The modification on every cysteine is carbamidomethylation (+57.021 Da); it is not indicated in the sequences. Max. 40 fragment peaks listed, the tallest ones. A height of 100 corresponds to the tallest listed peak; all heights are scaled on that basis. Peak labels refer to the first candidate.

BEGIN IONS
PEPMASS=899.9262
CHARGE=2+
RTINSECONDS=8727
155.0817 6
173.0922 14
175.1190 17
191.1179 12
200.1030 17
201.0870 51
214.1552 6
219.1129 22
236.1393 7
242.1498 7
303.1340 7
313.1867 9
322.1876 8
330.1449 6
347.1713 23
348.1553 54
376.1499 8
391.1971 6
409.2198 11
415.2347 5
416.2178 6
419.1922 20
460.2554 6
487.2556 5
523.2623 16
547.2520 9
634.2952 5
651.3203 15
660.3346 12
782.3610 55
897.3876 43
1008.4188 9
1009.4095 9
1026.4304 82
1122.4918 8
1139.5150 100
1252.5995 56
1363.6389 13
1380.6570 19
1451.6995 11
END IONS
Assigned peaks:
m/z 173.09: a2
m/z 175.12: y1
m/z 191.12: FA-CO internal
m/z 200.10: AQ internal
m/z 201.09: b2
m/z 214.16: QL-CO internal
m/z 219.11: FA internal
m/z 242.15: QL internal
m/z 313.19: AQL internal
m/z 322.19: y2
m/z 330.14: b3-H2O
m/z 347.17: FAQ internal
m/z 348.16: b3
m/z 391.20: a4
m/z 409.22: y3
m/z 419.19: b4
m/z 460.26: FAQL internal
m/z 523.26: y4
m/z 547.25: b5
m/z 634.30: y5-NH3
m/z 651.32: y5
m/z 660.33: b6
m/z 782.36: y6
m/z 897.39: y7
m/z 1008.42: y8-H2O
m/z 1009.41: y8-NH3
m/z 1026.43: y8
m/z 1122.49: y9-NH3
m/z 1139.52: y9
m/z 1252.60: y10
m/z 1363.64: y11-NH3
m/z 1380.66: y11
m/z 1451.70: y12
Proposed peptide: AEFAQLLEDMQNSFR
ID confidence: 99%
Mods: none; Chemical formula: C78H119N21O26S; Cleavages seen: 13 of 14; Source protein: H(+)-transporting two-sector ATPase (A0A8C4GHV3); Location: 600-614; Protein's organism: Dicentrarchus labrax; Neutral mass: 1797.838 Da; Order taken from the database: A1-E2

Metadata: The biological material was derived from Dicentrarchus labrax. Recorded for this sample: material: liver; time: 85 days of feeding. The peptides come from proteins digested with trypsin. Spectrometer: Q Exactive.